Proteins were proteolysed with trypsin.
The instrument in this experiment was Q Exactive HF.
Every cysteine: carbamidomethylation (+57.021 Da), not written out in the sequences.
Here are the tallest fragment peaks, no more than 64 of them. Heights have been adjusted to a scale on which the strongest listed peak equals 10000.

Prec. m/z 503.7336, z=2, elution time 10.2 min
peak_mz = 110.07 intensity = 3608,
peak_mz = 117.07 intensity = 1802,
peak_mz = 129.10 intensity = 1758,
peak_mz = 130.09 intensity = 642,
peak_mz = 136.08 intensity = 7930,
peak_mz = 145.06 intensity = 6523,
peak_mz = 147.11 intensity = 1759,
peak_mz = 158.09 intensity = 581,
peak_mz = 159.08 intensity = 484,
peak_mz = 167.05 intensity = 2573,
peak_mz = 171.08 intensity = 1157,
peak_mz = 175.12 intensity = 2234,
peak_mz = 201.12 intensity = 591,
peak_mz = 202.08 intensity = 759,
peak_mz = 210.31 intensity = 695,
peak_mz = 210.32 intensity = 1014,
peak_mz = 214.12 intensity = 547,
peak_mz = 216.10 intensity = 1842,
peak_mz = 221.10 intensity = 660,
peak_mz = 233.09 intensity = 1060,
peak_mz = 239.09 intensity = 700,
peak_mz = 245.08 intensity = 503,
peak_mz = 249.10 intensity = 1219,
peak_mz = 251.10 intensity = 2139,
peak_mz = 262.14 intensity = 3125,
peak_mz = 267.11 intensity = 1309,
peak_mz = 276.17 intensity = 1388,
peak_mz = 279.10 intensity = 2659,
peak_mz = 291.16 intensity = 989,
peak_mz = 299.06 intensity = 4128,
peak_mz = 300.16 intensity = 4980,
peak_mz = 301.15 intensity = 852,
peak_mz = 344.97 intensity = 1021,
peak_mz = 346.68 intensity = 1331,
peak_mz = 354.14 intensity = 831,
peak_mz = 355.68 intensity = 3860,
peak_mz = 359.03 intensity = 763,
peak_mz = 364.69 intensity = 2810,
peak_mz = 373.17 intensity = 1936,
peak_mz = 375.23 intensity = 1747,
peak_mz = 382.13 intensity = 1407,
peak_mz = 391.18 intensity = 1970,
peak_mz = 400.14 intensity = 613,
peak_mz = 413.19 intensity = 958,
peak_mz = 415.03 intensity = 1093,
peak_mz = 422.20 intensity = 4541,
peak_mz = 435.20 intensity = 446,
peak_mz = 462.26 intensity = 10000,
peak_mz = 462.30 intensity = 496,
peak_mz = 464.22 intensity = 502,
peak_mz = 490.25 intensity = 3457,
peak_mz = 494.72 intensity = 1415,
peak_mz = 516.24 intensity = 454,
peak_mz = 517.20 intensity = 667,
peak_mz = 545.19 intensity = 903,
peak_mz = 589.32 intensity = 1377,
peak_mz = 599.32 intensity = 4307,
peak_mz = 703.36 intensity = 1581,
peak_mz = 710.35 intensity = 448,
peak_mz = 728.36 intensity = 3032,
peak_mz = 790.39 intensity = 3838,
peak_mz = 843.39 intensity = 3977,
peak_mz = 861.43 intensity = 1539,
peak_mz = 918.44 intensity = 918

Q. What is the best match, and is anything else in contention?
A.
1. YDEHSVTR (prob. 99%)

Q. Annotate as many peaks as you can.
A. 462.26 = y4; 136.08 = Y immonium; 300.16 = y5^2+; 422.20 = y7^2+; 599.32 = y5; 843.39 = y7; 355.68 = y6-H2O^2+; 110.07 = H immonium; 728.36 = y6; 364.69 = y6^2+; 279.10 = b2; 175.12 = y1; 251.10 = a2; 375.23 = y3; 494.72 = prec-H2O^2+; 382.13 = int(DEH); 276.17 = y2; 267.11 = int(EH); 249.10 = int(EH-H2O); 291.16 = y5-H2O^2+; 413.19 = y7-H2O^2+; 545.19 = b4; 354.14 = int(EHS); 517.20 = a4; 201.12 = int(VT); 158.09 = y1-NH3; 245.08 = int(DE); 710.35 = y6-H2O